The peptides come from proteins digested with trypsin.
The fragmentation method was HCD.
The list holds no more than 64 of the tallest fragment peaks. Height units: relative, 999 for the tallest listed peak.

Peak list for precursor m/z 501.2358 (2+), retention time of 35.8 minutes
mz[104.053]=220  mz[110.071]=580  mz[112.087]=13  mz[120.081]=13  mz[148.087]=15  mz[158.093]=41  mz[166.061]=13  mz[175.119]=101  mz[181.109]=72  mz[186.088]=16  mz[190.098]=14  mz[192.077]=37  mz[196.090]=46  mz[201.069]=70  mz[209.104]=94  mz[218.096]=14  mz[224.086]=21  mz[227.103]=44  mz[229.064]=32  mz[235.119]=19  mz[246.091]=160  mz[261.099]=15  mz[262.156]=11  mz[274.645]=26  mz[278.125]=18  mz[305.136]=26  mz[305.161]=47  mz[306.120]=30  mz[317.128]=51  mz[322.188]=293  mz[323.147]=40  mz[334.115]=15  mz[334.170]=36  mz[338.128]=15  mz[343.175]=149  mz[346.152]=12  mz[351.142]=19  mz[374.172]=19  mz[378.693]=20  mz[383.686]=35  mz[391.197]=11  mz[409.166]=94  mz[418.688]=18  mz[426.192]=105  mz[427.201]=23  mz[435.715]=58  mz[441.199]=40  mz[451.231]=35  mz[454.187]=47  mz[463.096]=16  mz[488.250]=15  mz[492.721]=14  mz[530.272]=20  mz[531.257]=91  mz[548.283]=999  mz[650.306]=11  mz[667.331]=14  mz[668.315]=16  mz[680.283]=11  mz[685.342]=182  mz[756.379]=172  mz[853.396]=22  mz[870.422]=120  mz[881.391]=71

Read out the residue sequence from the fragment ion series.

The 2+ precursor at m/z 501.2358 corresponds to a neutral mass of 1000.457 Da.

y-ion series, C-terminus onward, starting at 19.018 (water plus a proton):
y1 175.119: +156.101 = R
y2 322.188: +147.069 = F
y3 451.231: +129.043 = E
y4 548.283: +97.052 = P
y5 685.342: +137.059 = H
y6 756.379: +71.037 = A
y7 870.422: +114.043 = N
Delta mass, final y ion to intact peptide (MH+): 131.04 = M

b ions in order from the N-terminus, measured from a proton (1.007):
b2 246.091: +245.084 = a gap that fits M + N (order open)
b3 317.128: +71.037 = A
b4 454.187: +137.059 = H
b6 680.283: +226.096 = a gap that fits E + P (order open)
What remains between the final b ion and the whole peptide (MH+, less water)? 303.17 = a gap that fits F + R (order open)

Calculated mass 1000.455 Da; matched peptide MNAHPEFR.

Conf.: almost certain, 99%
Fragment annotation: y1 (175.119) | y2 (322.188) | y3 (451.231) | y4 (548.283) | y4++ (274.645) | y5 (685.342) | y5++ (343.175) | y6 (756.379) | y6++ (378.693) | y7 (870.422) | y7++ (435.715) | b2 (246.091) | b3 (317.128) | b4 (454.187) | b6 (680.283) | y1-NH3 (158.093) | y2-NH3 (305.161) | y4-H2O (530.272) | y4-NH3 (531.257) | y5-H2O (667.331) | y5-NH3 (668.315) | y5-H2O++ (334.170) | y7-NH3 (853.396) | y7-NH3++ (427.201) | b2-NH3 (229.064) | a2 (218.096) | a4 (426.192) | precursor-NH3++ (492.721) | int AH-CO (181.109) | int NA (186.088) | int AH (209.104) | int PE (227.103) | int HP (235.119) | int NAH (323.147) | int PEF (374.172) | immonium M (104.053) | immonium H (110.071) | immonium R-NH3 (112.087) | immonium F (120.081)